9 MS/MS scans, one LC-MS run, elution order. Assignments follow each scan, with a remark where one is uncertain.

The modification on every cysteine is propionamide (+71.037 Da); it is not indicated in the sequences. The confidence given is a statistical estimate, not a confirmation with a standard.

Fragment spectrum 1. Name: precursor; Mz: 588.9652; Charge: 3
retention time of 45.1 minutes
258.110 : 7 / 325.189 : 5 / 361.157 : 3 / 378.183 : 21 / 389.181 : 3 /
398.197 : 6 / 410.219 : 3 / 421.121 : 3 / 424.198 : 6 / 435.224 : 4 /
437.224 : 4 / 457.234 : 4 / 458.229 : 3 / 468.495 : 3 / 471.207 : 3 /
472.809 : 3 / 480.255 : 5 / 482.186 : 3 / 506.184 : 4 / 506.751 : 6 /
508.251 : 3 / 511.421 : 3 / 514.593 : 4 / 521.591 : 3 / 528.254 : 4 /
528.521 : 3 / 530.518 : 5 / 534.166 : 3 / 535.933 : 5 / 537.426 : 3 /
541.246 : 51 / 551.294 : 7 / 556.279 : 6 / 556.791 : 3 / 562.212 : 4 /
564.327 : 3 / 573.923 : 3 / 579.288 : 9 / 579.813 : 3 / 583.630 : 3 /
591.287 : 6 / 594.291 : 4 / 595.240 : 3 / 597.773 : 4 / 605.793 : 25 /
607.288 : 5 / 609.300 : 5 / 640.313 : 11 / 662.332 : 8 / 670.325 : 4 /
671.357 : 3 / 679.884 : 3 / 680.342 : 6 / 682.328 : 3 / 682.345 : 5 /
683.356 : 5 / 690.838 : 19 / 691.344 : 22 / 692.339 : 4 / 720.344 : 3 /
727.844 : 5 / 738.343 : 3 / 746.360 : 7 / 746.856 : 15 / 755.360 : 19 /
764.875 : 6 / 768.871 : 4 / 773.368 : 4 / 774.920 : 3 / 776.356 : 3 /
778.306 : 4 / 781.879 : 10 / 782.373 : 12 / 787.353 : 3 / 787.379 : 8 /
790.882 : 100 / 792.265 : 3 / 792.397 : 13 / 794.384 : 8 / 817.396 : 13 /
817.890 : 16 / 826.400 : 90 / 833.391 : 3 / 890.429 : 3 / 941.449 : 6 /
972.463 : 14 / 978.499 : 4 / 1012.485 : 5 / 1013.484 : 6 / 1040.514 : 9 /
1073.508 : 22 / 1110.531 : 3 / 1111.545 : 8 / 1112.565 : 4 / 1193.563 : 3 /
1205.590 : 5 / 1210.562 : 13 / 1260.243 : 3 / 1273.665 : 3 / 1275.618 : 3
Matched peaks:
378.183	y3
541.246	y4
640.313	y5
787.379	y6
458.229	y7 2+
972.463	y8
1073.508	y9
1210.562	y10
605.793	y10 2+
662.332	y11 2+
690.838	y12 2+
755.360	y13 2+
790.882	y14 2+
826.400	y15 2+
978.499	b10
361.157	y3-NH3
528.254	y9-H2O 2+
682.328	y12-NH3 2+
746.360	y13-H2O 2+
746.856	y13-NH3 2+
781.879	y14-H2O 2+
782.373	y14-NH3 2+
817.396	y15-H2O 2+
817.890	y15-NH3 2+
258.110	int AEG
424.198	int HTGQ
691.344	y12 2+ isotope
Proposed peptide: IAAEGIHTGQFVYCGK
Confidence: near certain
PTMs: only the fixed ones | Molecular formula: C79H121N21O23S | Mass error: +4.1 ppm | Intensity explained: 62% | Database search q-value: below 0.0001 | Precursor neutral mass: 1763.874 Da | Order not shown by the fragments: C14-K16

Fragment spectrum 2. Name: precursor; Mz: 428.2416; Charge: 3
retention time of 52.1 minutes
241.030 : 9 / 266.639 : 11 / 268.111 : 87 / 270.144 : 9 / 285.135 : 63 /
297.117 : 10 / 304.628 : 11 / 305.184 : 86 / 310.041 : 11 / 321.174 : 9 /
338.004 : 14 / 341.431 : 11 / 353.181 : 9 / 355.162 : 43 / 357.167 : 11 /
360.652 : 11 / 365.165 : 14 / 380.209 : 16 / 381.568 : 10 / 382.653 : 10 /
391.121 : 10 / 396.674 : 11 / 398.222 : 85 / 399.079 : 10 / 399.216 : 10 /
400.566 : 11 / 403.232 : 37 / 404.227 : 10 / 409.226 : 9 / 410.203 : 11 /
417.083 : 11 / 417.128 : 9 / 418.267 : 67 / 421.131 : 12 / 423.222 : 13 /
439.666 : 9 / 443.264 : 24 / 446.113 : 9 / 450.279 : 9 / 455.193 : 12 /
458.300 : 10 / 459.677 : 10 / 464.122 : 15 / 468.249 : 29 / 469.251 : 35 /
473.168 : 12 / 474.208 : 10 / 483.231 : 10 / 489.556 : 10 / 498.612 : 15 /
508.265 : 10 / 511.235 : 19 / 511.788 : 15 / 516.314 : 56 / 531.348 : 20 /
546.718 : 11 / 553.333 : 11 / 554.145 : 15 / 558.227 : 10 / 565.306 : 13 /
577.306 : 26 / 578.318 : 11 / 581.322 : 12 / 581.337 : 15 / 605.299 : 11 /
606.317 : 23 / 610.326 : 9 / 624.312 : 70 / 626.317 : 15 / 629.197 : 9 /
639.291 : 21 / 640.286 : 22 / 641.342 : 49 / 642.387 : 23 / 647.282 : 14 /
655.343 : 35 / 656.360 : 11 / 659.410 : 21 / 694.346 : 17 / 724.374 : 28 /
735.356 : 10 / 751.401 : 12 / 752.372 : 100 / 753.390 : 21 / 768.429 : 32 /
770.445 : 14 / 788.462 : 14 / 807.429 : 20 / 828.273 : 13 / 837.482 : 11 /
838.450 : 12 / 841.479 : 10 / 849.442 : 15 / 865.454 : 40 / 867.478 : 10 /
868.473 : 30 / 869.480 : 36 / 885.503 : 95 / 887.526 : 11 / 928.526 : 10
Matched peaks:
305.184	y3
418.267	y4
531.348	y5
659.410	y6
788.462	y7
885.503	y8
443.264	y8 2+
511.788	y9 2+
398.222	b3
624.312	b5
752.372	b6
865.454	b7
642.387	y6-NH3
770.445	y7-H2O
867.478	y8-H2O
868.473	y8-NH3
380.209	b3-H2O
735.356	b6-NH3
355.162	int PEQ
468.249	int PEQL
Proposed peptide: LFHPEQLITGK
Confidence: toss-up
Other possibilities: IFHPEQLITGK, toss-up
The I/L forms fit the peaks equally well.
Precursor neutral mass: 1281.703 Da

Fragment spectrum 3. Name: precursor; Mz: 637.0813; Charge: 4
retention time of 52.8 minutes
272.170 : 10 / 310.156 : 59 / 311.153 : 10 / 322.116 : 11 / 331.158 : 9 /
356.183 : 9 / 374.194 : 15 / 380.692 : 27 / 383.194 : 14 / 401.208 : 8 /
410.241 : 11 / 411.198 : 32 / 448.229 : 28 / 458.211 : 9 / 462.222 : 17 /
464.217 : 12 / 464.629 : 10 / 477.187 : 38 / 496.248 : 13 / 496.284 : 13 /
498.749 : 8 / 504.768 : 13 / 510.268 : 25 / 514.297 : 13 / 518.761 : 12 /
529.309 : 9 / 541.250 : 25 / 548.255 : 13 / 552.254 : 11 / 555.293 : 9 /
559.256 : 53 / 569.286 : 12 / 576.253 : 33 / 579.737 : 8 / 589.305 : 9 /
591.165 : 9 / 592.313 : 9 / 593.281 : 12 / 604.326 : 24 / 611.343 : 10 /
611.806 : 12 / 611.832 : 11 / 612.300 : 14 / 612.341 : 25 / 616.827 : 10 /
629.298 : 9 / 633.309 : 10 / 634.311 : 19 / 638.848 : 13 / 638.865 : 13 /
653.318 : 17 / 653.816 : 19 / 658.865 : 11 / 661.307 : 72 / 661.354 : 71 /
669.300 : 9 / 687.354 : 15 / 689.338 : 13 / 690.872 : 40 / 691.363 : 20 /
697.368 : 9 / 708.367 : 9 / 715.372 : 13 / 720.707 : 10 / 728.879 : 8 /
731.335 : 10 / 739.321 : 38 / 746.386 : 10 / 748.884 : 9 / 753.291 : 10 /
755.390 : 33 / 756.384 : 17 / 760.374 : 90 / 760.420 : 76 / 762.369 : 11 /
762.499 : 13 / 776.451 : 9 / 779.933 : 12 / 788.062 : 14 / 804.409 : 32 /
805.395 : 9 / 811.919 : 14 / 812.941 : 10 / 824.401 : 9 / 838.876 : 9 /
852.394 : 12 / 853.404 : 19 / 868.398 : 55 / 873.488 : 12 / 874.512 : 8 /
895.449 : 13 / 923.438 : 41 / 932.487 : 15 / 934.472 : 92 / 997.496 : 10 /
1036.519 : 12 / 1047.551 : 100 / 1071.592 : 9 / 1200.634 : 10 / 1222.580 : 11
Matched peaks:
310.156	y3
411.198	y4
510.268	y5
868.398	y8
498.749	y9 2+
555.293	y10 2+
611.832	y11 2+
690.872	y13 2+
755.390	y14 2+
811.919	y15 2+
569.286	y20 4+
661.307	b6
331.158	b6 2+
760.374	b7
380.692	b7 2+
923.438	b8
462.222	b8 2+
1036.519	b9
518.761	b9 2+
1222.580	b11
611.806	b11 2+
592.313	b16 3+
658.865	y13-CH4SO 2+
746.386	y14-H2O 2+
779.933	y15-CH4SO 2+
934.472	y17-NH3 2+
653.318	b12-H2O 2+
633.309	a6
374.194	int HHV
477.187	int SDHH
559.256	int PNM(+15.99)VT
653.816	b12-H2O 2+ isotope
Proposed peptide: ALSDHHVYLEGTLLKPNM(+15.99)VTPGH
Confidence: very likely
Other possibilities: ALSDHHVYLEGTLLKP(+15.99)NMVTPGH, long shot
Too few site-determining ions to place the modification firmly.
PTMs: oxidation on M18 | Molecular formula: C113H177N31O34S | Mass error: +6.5 ppm | Intensity explained: 44% | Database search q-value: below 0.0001 | Precursor neutral mass: 2544.296 Da | Order not shown by the fragments: A1-S3, D4-H6, N17-M18, P21-H23

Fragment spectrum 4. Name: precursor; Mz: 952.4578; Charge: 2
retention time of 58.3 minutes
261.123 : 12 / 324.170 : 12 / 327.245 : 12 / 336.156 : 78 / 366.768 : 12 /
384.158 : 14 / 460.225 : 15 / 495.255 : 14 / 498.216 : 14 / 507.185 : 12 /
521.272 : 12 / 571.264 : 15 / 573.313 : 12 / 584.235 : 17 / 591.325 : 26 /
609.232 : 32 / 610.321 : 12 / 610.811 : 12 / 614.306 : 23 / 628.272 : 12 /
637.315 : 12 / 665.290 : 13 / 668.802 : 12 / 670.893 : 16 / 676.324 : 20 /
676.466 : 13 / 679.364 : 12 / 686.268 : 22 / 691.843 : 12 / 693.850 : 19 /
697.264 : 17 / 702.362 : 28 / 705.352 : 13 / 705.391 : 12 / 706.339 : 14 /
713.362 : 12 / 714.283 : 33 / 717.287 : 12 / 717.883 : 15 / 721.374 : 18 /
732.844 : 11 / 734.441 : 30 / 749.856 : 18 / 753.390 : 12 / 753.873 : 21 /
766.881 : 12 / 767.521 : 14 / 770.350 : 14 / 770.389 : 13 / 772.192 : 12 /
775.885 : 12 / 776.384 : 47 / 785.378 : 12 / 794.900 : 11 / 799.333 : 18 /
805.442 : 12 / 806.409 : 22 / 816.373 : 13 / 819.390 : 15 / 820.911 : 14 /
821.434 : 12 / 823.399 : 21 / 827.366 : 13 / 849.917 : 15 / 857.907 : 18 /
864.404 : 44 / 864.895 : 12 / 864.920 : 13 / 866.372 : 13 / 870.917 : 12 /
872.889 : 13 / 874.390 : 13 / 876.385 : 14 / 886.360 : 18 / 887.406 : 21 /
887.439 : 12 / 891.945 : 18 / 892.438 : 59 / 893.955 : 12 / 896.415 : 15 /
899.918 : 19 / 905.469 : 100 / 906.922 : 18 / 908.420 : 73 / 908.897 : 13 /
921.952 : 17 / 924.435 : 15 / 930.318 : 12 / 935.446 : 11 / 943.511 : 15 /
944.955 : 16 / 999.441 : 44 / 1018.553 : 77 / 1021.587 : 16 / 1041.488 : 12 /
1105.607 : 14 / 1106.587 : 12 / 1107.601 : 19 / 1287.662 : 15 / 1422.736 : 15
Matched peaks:
336.156	y3
584.235	y5
799.333	y8
886.360	y9
999.441	y10
591.325	b5
705.352	b6
806.409	b7
905.469	b8
1018.553	b9
1105.607	b10
610.321	b12 2+
935.446	y10-CH4SO
573.313	b5-H2O
702.362	b14-H2O 2+
775.885	b15-H2O 2+
776.384	b15-NH3 2+
857.907	b16-NH3 2+
Proposed peptide: KDLYANTVLSGGTTM(+15.99)YPG
Confidence: very likely
Other possibilities: KDLYANTVLSGGTTMYP(+15.99)G, long shot
Too few site-determining ions to place the modification firmly.
PTMs: oxidation on M15 | Molecular formula: C83H130N20O29S | Mass error: -1.2 ppm | Intensity explained: 29% | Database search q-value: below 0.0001 | Precursor neutral mass: 1902.901 Da | Order not shown by the fragments: K1-A5, T14-M15, Y16-G18

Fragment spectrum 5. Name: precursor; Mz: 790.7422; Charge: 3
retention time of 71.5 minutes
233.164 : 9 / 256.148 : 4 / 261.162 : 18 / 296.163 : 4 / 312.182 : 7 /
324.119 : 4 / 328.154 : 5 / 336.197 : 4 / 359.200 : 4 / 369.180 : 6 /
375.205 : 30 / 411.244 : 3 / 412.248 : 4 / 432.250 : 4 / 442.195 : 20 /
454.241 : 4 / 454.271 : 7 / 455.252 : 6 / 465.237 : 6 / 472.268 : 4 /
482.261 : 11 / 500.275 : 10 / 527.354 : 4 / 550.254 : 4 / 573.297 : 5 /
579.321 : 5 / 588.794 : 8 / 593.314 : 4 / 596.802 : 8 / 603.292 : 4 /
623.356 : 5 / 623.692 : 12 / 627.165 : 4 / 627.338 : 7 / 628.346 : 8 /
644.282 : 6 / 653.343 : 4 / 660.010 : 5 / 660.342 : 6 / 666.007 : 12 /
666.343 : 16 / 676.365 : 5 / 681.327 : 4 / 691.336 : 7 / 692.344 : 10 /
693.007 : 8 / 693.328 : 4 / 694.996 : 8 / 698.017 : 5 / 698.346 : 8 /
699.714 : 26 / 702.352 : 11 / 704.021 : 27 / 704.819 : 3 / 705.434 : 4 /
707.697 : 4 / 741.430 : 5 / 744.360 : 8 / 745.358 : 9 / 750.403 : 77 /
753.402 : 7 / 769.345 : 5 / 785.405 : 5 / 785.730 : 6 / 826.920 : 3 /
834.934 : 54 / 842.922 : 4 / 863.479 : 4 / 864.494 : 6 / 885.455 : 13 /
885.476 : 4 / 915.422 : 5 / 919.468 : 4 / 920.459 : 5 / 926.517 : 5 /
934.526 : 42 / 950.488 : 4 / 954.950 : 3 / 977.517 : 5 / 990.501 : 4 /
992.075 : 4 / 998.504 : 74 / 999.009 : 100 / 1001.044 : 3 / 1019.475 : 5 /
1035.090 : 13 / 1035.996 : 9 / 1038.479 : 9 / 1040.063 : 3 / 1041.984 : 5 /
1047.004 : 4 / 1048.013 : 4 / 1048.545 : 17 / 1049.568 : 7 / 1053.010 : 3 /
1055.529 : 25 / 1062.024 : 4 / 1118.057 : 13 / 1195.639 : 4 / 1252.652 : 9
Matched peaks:
312.182	y2
411.244	y3
653.343	y5
750.403	y6
863.479	y7
432.250	y7 2+
977.517	y8
1048.545	y9
1195.639	y10
1252.652	y11
676.365	y12 2+
834.934	y15 2+
885.455	y16 2+
998.504	y18 2+
666.007	y18 3+
1055.529	y19 2+
704.021	y19 3+
261.162	b2
375.205	b3
702.352	b6
1019.475	b9
1047.004	y19-NH3 2+
454.241	b4-H2O
233.164	a2
442.195	int NPET
666.343	y18 3+ isotope
999.009	y18 2+ isotope
Proposed peptide: FINPETPGYVGFANLPNQVHR
Confidence: near certain
PTMs: none | Molecular formula: C109H160N30O30 | Mass error: +5.5 ppm | Intensity explained: 54% | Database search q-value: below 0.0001 | Precursor neutral mass: 2369.205 Da | Order not shown by the fragments: F1-I2, P4-E5, P7-Y9, N17-Q18, H20-R21

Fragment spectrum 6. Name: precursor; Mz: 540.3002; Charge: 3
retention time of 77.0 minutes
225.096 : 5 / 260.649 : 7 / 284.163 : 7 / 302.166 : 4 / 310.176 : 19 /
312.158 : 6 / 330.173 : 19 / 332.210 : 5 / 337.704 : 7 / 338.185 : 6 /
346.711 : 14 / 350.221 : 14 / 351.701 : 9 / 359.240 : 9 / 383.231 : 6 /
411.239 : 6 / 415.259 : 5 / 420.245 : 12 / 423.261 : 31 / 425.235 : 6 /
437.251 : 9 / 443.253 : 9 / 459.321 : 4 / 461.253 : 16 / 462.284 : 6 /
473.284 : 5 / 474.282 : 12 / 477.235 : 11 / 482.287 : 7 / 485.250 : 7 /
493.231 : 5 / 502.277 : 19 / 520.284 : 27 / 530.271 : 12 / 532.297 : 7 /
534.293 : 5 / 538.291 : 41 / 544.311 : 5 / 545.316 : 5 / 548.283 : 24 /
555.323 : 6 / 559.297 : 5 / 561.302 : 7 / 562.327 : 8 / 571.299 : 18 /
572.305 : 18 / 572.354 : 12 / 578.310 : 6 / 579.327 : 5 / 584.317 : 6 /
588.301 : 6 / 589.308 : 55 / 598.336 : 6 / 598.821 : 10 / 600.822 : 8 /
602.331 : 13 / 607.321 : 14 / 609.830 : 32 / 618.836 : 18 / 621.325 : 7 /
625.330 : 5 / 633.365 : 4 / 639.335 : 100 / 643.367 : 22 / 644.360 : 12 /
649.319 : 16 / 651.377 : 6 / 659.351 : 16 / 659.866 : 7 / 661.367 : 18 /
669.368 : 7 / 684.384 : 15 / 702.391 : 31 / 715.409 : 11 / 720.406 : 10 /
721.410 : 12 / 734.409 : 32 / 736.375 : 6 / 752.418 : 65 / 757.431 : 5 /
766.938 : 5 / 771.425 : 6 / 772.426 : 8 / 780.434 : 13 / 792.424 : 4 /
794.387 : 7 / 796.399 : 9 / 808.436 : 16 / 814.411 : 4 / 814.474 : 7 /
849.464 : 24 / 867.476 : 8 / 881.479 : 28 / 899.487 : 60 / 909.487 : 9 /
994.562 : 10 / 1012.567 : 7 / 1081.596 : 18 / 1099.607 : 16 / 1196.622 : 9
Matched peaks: none
Proposed peptide: no reliable match
Precursor neutral mass: 1617.879 Da

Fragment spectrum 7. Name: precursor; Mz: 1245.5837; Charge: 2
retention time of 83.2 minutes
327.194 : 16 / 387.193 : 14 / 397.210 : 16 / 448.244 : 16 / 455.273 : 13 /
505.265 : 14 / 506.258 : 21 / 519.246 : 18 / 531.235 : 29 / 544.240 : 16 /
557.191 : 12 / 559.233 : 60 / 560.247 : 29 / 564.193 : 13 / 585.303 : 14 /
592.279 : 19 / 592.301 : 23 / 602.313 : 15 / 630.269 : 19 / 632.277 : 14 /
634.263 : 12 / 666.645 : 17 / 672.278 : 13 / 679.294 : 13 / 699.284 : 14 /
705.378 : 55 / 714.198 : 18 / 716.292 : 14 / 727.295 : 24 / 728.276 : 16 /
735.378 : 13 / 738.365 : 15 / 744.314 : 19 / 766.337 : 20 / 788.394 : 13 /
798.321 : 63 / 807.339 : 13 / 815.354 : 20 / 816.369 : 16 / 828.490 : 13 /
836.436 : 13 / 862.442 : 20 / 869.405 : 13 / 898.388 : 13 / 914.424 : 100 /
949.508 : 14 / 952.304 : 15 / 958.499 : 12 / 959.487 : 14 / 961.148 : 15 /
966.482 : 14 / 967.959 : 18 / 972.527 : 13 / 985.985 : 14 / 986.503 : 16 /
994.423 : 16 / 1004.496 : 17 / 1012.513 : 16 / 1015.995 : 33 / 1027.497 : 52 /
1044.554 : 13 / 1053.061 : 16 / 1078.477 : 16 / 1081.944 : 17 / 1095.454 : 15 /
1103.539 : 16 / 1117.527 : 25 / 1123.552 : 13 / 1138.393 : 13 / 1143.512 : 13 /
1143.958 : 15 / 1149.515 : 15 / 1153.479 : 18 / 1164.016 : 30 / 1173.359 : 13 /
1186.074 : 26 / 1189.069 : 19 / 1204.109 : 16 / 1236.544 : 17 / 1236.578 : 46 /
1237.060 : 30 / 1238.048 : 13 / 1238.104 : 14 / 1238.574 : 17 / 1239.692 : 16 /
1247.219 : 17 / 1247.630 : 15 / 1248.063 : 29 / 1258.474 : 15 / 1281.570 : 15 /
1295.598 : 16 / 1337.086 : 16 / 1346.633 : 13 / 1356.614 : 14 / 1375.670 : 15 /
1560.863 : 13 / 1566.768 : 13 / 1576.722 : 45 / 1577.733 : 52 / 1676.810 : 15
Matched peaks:
448.244	y4
505.265	y5
592.301	y6
705.378	y7
949.508	y9
1123.552	y10
1238.574	y11
1576.722	y15
966.482	y19 2+
1015.995	y20 2+
559.233	b6
630.269	b7
744.314	b8
815.354	b9
914.424	b10
1027.497	b11
727.295	b8-NH3
798.321	b9-NH3
1236.578	precursor-H2O 2+
1237.060	precursor-NH3 2+
1577.733	y15 isotope
Proposed peptide: AEGSDVANAVLD(-18.01)GADCIMLSGETAK
Confidence: likely
Precursor neutral mass: 2489.153 Da

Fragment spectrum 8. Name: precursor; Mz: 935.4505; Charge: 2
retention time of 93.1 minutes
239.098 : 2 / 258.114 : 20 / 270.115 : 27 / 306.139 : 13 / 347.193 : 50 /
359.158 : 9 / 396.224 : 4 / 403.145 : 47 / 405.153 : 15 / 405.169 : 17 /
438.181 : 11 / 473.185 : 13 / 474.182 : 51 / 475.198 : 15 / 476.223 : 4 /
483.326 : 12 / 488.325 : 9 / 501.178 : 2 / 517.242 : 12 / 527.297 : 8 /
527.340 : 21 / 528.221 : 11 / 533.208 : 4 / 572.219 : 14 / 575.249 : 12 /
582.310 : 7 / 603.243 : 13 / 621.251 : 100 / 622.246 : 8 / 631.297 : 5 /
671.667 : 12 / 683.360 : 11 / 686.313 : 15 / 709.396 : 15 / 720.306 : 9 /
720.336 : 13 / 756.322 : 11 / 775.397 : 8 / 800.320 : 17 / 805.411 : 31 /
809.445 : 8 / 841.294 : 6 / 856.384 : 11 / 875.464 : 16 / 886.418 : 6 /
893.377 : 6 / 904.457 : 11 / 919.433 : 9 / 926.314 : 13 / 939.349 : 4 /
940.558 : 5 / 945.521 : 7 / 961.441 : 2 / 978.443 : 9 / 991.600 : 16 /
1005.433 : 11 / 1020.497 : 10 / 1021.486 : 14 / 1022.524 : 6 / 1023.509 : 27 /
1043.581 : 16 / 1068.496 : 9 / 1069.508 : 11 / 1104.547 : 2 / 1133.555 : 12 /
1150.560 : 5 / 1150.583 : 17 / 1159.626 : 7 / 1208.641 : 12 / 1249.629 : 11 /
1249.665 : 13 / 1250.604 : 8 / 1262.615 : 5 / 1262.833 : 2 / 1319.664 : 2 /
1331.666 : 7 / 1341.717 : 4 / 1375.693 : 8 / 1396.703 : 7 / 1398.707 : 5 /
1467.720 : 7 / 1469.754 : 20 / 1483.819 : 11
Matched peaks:
347.193	y3
875.464	y8
1022.524	y9
1150.583	y10
1249.629	y11
1396.703	y12
1467.720	y13
403.145	b4
474.182	b5
621.251	b6
720.306	b7
1133.555	y10-NH3
603.243	b6-H2O
359.158	int TGEA
Proposed peptide: (+27.99)-STGEAFVQFASQEIAEK
Confidence: toss-up
Precursor neutral mass: 1868.886 Da

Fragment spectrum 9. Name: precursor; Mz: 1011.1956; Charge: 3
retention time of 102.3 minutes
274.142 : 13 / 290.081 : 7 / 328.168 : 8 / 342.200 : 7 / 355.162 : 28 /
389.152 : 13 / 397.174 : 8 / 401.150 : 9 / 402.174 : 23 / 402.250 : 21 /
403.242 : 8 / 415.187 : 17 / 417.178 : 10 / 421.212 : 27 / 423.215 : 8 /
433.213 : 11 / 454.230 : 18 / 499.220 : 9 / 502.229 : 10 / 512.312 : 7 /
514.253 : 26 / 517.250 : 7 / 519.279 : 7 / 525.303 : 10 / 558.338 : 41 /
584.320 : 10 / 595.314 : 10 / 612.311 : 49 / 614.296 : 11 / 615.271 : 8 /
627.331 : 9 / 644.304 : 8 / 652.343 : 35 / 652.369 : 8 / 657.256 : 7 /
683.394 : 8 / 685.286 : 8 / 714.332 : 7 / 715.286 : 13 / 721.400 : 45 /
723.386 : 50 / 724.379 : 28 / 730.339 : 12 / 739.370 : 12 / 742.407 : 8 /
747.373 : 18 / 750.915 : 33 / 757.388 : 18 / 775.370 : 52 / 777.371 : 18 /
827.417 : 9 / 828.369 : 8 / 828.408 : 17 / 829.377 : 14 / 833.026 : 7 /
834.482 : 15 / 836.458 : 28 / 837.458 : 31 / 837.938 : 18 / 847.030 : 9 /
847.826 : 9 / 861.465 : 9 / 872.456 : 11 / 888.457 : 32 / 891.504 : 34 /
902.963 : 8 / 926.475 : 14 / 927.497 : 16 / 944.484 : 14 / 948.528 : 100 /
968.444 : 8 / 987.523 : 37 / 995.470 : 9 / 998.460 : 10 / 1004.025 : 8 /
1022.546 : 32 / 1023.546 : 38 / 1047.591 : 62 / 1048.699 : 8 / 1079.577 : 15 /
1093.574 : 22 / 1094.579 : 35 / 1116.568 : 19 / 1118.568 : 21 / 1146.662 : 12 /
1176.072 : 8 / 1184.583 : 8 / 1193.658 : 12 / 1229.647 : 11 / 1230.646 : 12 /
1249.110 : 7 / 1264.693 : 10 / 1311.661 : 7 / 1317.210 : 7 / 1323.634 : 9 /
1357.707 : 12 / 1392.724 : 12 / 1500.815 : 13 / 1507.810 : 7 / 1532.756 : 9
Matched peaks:
402.250	y3
558.338	y5
721.400	y6
834.482	y7
891.504	y8
948.528	y9
1047.591	y10
1146.662	y11
1500.815	y14
750.915	y14 2+
837.938	y15 2+
402.174	b3
499.220	b4
612.311	b5
775.370	b6
888.457	b7
987.523	b8
1116.568	b9
1229.647	b10
1357.707	b11
742.407	y14-NH3 2+
747.373	a6
342.200	int LVE
355.162	int PEQ
401.150	int CPE
454.230	int PEQV
1230.646	b10 isotope
Proposed peptide: (+27.99)-LMEPIYLVEIQCPEQVVGGIYGVLNR
Confidence: very likely
PTMs: formylation on the N-terminus | Molecular formula: C137H219N33O40S2 | Mass error: +3.0 ppm | Intensity explained: 43% | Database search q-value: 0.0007 | Precursor neutral mass: 3030.565 Da | Order not shown by the fragments: L1-E3, P13-Q15, G22-V23, L24-R26

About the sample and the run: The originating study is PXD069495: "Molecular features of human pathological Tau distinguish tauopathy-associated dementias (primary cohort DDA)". Species: Homo sapiens. Sample details: material: cerebral cortex; clinical group: chronic traumatic encephalopathy; extract: sarkosyl-insoluble fraction. Peptides were produced with trypsin as the protease. Mass spectrometer used: timsTOF Pro.